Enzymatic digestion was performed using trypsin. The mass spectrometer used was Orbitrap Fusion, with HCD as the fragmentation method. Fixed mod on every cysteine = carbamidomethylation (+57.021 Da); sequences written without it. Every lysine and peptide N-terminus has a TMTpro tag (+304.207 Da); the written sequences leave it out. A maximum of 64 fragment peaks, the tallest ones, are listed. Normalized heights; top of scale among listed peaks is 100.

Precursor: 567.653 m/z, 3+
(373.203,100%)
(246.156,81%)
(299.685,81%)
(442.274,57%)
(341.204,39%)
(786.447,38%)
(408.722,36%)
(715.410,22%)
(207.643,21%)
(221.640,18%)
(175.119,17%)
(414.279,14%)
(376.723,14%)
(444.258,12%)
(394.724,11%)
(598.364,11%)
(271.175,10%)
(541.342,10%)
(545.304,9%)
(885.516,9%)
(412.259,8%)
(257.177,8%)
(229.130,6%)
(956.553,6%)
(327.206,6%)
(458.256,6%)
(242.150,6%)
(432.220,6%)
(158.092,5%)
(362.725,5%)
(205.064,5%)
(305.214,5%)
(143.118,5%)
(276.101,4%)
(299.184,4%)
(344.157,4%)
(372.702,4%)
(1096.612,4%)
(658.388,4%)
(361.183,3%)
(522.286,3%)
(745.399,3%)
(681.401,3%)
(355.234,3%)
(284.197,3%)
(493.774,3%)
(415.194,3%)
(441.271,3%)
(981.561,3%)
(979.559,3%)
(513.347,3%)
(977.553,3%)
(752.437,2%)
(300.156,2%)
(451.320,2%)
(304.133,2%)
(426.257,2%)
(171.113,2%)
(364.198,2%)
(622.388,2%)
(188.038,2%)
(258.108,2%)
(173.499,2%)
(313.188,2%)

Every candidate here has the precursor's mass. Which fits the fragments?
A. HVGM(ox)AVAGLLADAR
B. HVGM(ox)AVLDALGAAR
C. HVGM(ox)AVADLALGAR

A
b and y ions matched: 22 for A, 15 for B and 17 for C.

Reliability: 99%
Annotated peaks: 373.20 b4++, 246.16 y2, 299.69 b3++, 442.27 b1, 786.45 y8, 408.72 b5++, 715.41 y7, 221.64 b1++, 175.12 y1, 414.28 a1, 598.36 b3, 271.18 b2++, 541.34 b2, 545.30 y5, 885.52 y9, 229.13 y2-NH3, 956.55 y10, 458.26 b6++, 242.15 internal-AVA, 432.22 y4, 158.09 y1-NH3, 205.06 internal-GM(ox), 305.21 tag ion, 143.12 internal-AV-CO, 276.10 internal-GM(ox)A, 344.16 y3-NH3, 1096.61 y12-CH4SO, 658.39 y6, 361.18 y3, 522.29 b8++, 745.40 b4, 681.40 b4-CH4SO, 355.23 internal-AGLL, 284.20 internal-GLL, 493.77 b7++, 415.19 y4-NH3, 979.56 b8-CH4SO, 513.35 a2, 752.44 b5-CH4SO, 300.16 internal-LAD, 304.13 internal-VGM(ox), 171.11 internal-AV, 364.20 b4-H2O++, 258.11 internal-ADA